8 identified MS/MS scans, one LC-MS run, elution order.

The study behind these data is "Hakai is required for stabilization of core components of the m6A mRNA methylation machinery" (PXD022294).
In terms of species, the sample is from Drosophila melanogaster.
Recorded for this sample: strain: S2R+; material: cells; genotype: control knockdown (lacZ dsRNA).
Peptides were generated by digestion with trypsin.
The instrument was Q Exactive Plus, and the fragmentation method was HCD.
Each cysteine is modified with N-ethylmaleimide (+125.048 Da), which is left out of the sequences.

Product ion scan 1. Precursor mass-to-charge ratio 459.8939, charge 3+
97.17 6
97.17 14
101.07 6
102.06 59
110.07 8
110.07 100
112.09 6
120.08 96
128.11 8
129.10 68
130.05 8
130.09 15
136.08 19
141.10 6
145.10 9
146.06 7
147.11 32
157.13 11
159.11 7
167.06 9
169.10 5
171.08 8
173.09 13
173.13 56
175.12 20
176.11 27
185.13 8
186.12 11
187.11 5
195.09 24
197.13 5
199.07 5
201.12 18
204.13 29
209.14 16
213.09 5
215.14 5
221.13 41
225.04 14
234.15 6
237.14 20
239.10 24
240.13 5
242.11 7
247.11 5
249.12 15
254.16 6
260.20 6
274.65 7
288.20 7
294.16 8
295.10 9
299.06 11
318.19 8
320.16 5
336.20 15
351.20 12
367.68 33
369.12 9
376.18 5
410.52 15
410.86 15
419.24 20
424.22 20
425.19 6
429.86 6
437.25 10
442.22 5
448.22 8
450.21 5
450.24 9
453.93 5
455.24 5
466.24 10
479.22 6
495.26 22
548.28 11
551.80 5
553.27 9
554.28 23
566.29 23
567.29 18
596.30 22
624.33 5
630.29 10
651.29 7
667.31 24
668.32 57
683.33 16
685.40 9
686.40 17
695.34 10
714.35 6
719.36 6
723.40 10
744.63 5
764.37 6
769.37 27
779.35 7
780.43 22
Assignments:
147.11,y_1
169.10,y_2 2+
424.22,y_3
495.26,y_4
596.30,y_5
683.33,y_6
237.14,b_2
336.20,b_3
437.25,b_4
566.29,b_5
695.34,b_6
129.10,y_1-H2O
130.09,y_1-NH3
320.16,y_2-NH3
318.19,b_3-H2O
419.24,b_4-H2O
548.28,b_5-H2O
274.65,b_5-H2O 2+
764.37,b_7-H2O
209.14,a_2
102.06,Imm-E
110.07,Imm-H
Leading candidate: HVVTEESTASW(kyn)K [probable, 90%]
Precursor error: +1.9 ppm
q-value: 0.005
Residues the ladder does not order: H1-V2

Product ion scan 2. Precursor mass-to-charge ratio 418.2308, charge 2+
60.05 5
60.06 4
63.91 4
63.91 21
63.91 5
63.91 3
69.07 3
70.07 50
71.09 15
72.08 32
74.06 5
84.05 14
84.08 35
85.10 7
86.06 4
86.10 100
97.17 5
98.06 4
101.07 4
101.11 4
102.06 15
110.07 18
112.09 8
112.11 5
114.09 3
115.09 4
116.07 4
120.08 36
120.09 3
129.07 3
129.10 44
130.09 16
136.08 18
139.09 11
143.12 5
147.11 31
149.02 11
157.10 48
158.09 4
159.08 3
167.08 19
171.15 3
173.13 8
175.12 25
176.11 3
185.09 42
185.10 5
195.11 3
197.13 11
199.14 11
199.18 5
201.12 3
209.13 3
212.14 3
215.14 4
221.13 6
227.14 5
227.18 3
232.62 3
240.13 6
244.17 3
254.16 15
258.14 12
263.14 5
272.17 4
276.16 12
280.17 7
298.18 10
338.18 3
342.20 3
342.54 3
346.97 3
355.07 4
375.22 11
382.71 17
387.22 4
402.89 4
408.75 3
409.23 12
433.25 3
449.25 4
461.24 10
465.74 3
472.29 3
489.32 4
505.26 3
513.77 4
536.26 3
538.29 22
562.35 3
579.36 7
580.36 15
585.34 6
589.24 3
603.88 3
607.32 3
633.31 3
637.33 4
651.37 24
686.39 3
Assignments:
147.11,y_1
276.16,y_2
375.22,y_3
538.29,y_4
651.37,y_5
98.06,b_1
185.09,b_2
298.18,b_3
461.24,b_4
129.10,y_1-H2O
130.09,y_1-NH3
258.14,y_2-H2O
167.08,b_2-H2O
280.17,b_3-H2O
70.07,a_1
157.10,a_2
433.25,a_4
409.23,prec-H2O 2+
173.13,internal SL-CO
201.12,internal SL
263.14,internal YV
60.05,Imm-S
72.08,Imm-V
84.05,Imm-E-H2O
84.08,Imm-K-NH3
86.10,Imm-L/I
101.11,Imm-K
102.06,Imm-E
136.08,Imm-Y
Leading candidate: (+26)-ASLYVEK [probable, 85%]
Precursor error: -2.0 ppm
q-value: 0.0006
Taxon: Drosophila melanogaster
Residues the ladder does not order: none

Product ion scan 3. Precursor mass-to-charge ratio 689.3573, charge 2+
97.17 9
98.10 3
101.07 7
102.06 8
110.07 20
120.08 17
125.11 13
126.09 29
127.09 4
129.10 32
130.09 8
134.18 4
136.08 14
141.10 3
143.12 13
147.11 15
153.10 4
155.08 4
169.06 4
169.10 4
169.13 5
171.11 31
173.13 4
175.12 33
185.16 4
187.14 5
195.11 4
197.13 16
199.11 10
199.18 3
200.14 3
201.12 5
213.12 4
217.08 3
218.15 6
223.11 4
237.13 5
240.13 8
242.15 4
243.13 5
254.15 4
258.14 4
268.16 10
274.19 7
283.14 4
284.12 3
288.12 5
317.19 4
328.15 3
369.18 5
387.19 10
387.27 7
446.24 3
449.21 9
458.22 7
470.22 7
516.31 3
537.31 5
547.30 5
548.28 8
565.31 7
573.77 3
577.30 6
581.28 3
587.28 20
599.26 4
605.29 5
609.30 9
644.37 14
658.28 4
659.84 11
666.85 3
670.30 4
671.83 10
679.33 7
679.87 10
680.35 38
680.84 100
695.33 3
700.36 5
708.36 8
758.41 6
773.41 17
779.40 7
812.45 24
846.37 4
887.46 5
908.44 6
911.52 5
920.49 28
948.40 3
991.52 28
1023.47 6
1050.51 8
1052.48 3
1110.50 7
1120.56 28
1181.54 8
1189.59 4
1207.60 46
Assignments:
175.12,y_1
274.19,y_2
387.27,y_3
516.31,y_4
644.37,y_5
773.41,y_6
920.49,y_7
991.52,y_8
1120.56,y_9
1207.60,y_10
171.11,b_1
258.14,b_2
387.19,b_3
458.22,b_4
605.29,b_5
1189.59,y_10-H2O
240.13,b_2-H2O
369.18,b_3-H2O
587.28,b_5-H2O
143.12,a_1
577.30,a_5
680.35,prec-H2O 2+
680.84,prec-NH3 2+
217.08,internal SE
243.13,internal EI
288.12,internal SEA
101.07,Imm-Q
102.06,Imm-E
120.08,Imm-F
Leading candidate: (ac)-KSEAFEQEIVR [probable, 90%]
Precursor error: +4.7 ppm
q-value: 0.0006
Residues the ladder does not order: none

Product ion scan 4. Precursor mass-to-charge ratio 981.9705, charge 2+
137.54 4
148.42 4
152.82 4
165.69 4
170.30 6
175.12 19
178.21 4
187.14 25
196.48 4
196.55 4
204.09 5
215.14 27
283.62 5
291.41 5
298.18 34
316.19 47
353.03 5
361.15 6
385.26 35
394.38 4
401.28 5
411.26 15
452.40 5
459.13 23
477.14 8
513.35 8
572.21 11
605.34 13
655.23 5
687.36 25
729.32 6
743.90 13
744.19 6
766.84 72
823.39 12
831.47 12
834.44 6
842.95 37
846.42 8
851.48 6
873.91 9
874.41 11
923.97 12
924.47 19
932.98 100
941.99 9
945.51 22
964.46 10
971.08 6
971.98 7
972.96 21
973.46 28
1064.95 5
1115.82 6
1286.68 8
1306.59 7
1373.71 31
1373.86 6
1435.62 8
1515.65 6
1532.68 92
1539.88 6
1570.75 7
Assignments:
175.12,y_1
605.34,y_5
1306.59,y_11
1435.62,y_12
1532.68,y_13
766.84,y_13 2+
823.39,y_14 2+
873.91,y_15 2+
215.14,b_2
316.19,b_3
1515.65,y_13-NH3
298.18,b_3-H2O
411.26,b_4-H2O
187.14,a_2
971.98,prec-H2O 2+
874.41,y_15 2+ isotope
Leading candidate: TITLPENDDELDSNTKR at M+2 [probable, 90%]
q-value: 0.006
Taxon: Drosophila melanogaster
Residues the ladder does not order: T1-I2, N7-D12, S13-K16

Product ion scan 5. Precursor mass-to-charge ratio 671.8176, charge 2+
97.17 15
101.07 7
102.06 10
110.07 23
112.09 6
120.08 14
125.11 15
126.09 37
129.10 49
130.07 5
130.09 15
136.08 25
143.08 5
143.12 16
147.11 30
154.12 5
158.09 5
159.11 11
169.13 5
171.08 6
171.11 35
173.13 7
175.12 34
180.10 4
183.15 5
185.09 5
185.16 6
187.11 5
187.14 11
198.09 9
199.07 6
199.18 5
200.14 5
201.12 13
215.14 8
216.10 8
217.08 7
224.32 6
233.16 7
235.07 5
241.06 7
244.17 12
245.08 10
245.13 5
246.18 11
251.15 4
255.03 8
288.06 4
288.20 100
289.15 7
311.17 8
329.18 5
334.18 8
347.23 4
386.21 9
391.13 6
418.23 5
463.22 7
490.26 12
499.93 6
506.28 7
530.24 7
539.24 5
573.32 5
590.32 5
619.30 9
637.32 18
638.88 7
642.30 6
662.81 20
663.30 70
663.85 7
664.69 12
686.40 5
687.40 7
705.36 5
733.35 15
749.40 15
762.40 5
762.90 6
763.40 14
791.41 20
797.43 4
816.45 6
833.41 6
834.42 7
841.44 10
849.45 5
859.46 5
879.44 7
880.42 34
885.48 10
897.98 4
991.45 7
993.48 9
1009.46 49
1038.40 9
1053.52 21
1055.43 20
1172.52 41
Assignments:
175.12,y_1
288.20,y_2
490.26,y_4
619.30,y_5
733.35,y_6
880.42,y_7
1009.46,y_8
1172.52,y_9
171.11,b_1
334.18,b_2
463.22,b_3
1055.43,b_8
158.09,y_1-NH3
991.45,y_8-H2O
1038.40,b_8-NH3
143.12,a_1
662.81,prec-H2O 2+
663.30,prec-NH3 2+
199.07,internal ES-H2O
217.08,internal ES
102.06,Imm-E
112.09,Imm-R-NH3
120.08,Imm-F
136.08,Imm-Y
Leading candidate: (ac)-KYEFNESDLR [probable, 90%]
Precursor error: +0.4 ppm
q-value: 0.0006
Taxon: Drosophila melanogaster
Residues the ladder does not order: S7-D8

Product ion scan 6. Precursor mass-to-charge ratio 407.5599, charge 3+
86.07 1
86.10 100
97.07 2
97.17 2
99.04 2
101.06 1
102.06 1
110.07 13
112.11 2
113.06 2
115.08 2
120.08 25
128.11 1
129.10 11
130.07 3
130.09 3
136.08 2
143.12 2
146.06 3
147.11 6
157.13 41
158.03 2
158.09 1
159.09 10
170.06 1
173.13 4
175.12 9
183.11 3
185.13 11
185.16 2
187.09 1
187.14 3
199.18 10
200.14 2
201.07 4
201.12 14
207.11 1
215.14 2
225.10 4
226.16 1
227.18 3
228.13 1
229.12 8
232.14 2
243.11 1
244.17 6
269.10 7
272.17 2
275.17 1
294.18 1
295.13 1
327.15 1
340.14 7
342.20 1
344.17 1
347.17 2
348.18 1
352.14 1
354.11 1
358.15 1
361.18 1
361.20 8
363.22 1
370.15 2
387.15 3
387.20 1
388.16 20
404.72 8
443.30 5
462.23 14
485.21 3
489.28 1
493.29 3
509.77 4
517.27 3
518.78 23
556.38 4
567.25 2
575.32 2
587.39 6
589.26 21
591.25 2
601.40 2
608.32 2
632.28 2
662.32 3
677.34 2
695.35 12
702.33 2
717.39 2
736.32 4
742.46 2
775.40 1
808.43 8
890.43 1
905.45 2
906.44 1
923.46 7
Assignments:
147.11,y_1
493.29,y_3
608.32,y_4
695.35,y_5
348.18,y_5 2+
808.43,y_6
404.72,y_6 2+
923.46,y_7
462.23,y_7 2+
518.78,y_8 2+
575.32,y_9 2+
185.13,b_2
129.10,y_1-H2O
130.09,y_1-NH3
677.34,y_5-H2O
905.45,y_7-H2O
906.44,y_7-NH3
509.77,y_8-H2O 2+
157.13,a_2
173.13,internal LS-CO
183.11,internal LS-H2O
199.18,internal LL-CO
201.12,internal LS
227.18,internal LL
229.12,internal LD
342.20,internal LLD
86.10,Imm-L/I
159.09,Imm-W
Leading candidate: ALLDLSDRW(kyn)K [probable, 90%]
Precursor error: +1.5 ppm
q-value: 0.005
Taxon: Drosophila melanogaster
Residues the ladder does not order: R8-W9

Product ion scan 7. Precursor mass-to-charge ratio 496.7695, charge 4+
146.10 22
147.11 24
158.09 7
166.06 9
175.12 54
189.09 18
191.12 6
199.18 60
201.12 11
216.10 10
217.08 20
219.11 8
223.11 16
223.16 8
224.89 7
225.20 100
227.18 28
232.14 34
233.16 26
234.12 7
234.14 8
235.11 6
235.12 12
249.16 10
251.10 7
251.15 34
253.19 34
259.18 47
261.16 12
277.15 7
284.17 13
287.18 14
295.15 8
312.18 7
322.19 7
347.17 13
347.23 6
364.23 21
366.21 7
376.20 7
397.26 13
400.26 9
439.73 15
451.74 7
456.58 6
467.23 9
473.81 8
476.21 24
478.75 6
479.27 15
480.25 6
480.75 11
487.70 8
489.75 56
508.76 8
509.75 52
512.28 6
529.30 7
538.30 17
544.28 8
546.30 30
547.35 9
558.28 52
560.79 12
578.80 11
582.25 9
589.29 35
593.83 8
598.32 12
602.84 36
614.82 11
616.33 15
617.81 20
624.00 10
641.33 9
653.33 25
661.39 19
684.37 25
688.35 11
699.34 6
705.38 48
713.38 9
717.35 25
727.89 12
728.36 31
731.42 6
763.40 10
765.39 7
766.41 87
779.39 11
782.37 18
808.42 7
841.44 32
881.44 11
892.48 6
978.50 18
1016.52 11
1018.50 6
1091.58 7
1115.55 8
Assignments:
147.11,y_1
284.17,y_2
397.26,y_3
512.28,y_4
641.33,y_5
728.36,y_6
841.44,y_7
978.50,y_8
489.75,y_8 2+
1091.58,y_9
546.30,y_9 2+
602.84,y_10 2+
684.37,y_11 2+
456.58,y_11 3+
727.89,y_12 2+
763.40,y_13 2+
624.00,y_16 3+
529.30,b_5
616.33,b_6
779.39,b_7
892.48,b_8
480.75,y_8-H2O 2+
593.83,y_10-H2O 2+
598.32,b_6-H2O
364.23,internal LLH
467.23,internal HLSE
Leading candidate: LKSEASYLLHLSEDLHK at M+1 [confident, 99%]
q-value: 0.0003
Taxon: Drosophila melanogaster
Residues the ladder does not order: K2-E4

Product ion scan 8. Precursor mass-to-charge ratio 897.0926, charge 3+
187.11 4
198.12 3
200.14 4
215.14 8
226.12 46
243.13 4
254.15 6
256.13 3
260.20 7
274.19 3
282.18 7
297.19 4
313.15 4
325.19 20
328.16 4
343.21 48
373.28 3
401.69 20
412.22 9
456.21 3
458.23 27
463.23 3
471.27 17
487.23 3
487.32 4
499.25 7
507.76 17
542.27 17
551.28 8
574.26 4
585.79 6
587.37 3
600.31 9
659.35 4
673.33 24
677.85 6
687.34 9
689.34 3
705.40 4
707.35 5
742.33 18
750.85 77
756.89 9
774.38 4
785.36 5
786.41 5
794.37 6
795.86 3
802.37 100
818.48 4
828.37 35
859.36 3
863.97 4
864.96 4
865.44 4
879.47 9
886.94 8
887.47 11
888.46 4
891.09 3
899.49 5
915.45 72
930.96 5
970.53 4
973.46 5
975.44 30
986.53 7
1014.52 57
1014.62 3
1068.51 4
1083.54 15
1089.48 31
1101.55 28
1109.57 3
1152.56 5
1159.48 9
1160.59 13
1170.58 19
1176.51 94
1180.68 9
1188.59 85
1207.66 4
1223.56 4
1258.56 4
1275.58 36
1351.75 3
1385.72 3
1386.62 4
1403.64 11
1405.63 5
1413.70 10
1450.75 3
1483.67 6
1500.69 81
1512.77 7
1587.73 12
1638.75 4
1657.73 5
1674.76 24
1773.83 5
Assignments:
343.21,y_3
471.27,y_4
600.31,y_5
828.37,y_6
975.44,y_7
1089.48,y_8
1176.51,y_9
1275.58,y_10
1403.64,y_11
1500.69,y_12
750.85,y_12 2+
1587.73,y_13
794.37,y_13 2+
1674.76,y_14
1773.83,y_15
487.23,b_4
574.26,b_5
673.33,b_6
802.37,b_7
401.69,b_7 2+
915.45,b_8
458.23,b_8 2+
1014.52,b_9
507.76,b_9 2+
1101.55,b_10
551.28,b_10 2+
1188.59,b_11
1413.70,b_13
707.35,b_13 2+
1512.77,b_14
756.89,b_14 2+
930.96,b_17 2+
1159.48,y_9-NH3
1258.56,y_10-NH3
1386.62,y_11-NH3
1483.67,y_12-NH3
742.33,y_12-NH3 2+
785.36,y_13-H2O 2+
1657.73,y_14-NH3
328.16,b_6-H2O 2+
499.25,b_9-NH3 2+
1083.54,b_10-H2O
542.27,b_10-H2O 2+
1170.58,b_11-H2O
585.79,b_11-H2O 2+
774.38,a_7
986.53,a_9
1160.59,a_11
891.09,prec-NH3 3+
187.11,internal SV
198.12,internal PQ-CO
215.14,internal EI-CO
226.12,internal PQ
243.13,internal EI
313.15,internal SPQ
325.19,internal PQV
412.22,internal SPQV
Leading candidate: RNESSVEIVSSPQVSNFCEQPAR at M+1 [confident, 99%]
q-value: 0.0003
Taxon: Drosophila melanogaster
Residues the ladder does not order: R1-S4, P21-R23